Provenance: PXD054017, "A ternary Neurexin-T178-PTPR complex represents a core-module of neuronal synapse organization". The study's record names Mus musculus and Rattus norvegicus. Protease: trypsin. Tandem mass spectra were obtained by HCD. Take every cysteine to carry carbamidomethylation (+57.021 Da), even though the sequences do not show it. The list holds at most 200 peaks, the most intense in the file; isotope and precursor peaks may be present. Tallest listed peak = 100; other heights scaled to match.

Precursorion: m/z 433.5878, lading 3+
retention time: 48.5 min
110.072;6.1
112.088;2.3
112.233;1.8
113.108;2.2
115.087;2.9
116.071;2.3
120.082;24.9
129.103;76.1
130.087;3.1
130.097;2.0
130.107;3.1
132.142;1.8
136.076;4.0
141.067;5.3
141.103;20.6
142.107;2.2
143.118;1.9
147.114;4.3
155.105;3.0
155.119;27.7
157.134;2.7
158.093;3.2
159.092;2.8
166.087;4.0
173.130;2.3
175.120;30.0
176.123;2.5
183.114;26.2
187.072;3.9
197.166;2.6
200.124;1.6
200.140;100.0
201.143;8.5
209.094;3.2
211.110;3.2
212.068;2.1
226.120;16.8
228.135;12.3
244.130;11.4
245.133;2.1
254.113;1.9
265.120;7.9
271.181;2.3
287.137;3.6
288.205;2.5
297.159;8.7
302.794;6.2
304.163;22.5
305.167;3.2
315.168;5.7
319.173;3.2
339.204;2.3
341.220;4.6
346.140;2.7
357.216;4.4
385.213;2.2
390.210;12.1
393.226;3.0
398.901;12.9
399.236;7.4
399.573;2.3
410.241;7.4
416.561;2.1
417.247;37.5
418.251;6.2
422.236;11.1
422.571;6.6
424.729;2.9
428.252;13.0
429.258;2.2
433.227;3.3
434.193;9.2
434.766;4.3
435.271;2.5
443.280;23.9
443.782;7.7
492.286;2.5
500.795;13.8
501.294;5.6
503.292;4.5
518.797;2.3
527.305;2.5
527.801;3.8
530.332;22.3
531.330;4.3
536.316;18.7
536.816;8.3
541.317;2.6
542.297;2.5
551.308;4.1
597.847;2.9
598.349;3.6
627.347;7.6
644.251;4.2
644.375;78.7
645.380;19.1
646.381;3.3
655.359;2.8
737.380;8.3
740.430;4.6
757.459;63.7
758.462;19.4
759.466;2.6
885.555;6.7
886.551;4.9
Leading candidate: NIADKINLIER - very high, 99%
Modifications: none
Molecular formula: C56H99N17O18
Calculated mass: 1297.7354 Da
Precursor error: +4.7 ppm
Share of listed intensity explained: 60%
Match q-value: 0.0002
Residues whose order the peaks leave open: N1-I2
Ions assigned: immonium R-NH3 (112.088); y1-NH3 (158.093); y1 (175.120); y1 iso1 (176.123); int. AD (187.072); y3-H2O++ (200.124); a2 (200.140); a2 iso1 (201.143); b2-NH3 (211.110); b2 (228.135); int. DK (244.130); int. DK iso1 (245.133); a3 (271.181); y2-NH3 (287.137); y2 (304.163); y2 iso1 (305.167); int. ADK (315.168); int. INL (341.220); int. DKI (357.216); b7++ (385.213); y3-H2O (399.236); y3 (417.247); y3 iso1 (418.251); int. IADK (428.252); int. IADK iso1 (429.258); y7++ (443.280); y7++ iso1 (443.782); y8-NH3++ (492.286); y8++ (500.795); y8++ iso1 (501.294); y9-H2O++ (527.305); y9-NH3++ (527.801); y4 (530.332); y4 iso1 (531.330); y9++ (536.316); y9++ iso1 (536.816); b5 (542.297); y5-NH3 (627.347); y5 (644.375); y5 iso1 (645.380); y5 iso2 (646.381); y6-NH3 (740.430); y6 (757.459); y6 iso1 (758.462); y6 iso2 (759.466); y7 (885.555); y7 iso1 (886.551)